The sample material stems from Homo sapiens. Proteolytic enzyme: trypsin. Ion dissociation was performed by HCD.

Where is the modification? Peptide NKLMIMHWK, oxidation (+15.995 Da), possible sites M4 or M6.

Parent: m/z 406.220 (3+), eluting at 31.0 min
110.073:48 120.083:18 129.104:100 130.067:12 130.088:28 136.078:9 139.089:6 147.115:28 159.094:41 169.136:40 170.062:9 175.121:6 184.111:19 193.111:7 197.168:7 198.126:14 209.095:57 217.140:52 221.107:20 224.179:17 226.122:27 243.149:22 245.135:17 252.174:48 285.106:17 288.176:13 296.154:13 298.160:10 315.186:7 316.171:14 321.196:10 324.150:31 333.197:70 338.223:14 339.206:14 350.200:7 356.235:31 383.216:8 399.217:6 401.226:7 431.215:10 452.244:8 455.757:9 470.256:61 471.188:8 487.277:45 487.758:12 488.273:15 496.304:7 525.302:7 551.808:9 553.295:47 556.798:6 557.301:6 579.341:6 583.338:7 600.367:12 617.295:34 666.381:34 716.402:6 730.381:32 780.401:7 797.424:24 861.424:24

Result: site M6, NKLMIM(ox)HWK. M6, not M4, is consistent with b4 at 487.277, y4 at 617.295 and y5 at 730.381.

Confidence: 99%
Matched peaks: immonium H 110.073, y1-H2O 129.104, y1-NH3 130.088, y1 147.115, immonium W 159.094, internal LM-CO 217.140, b2-NH3 226.122, b2 243.149, internal LM 245.135, internal M(ox)H 285.106, internal HW-CO 296.154, y2-H2O 315.186, y2-NH3 316.171, internal HW 324.150, y2 333.197, b3-H2O 338.223, b3-NH3 339.206, b3 356.235, y6-CH4SO 2+ 399.217, y6 2+ 431.215, y3-H2O 452.244, y7-CH4SO 2+ 455.757, y3 470.256, internal M(ox)HW 471.188, b4 487.277, y7 2+ 487.758, y8 2+ 551.808, y4-CH4SO 553.295, b5-NH3 583.338, b5 600.367, y4 617.295, y5-CH4SO 666.381, y5 730.381, y6-CH4SO 797.424, y6 861.424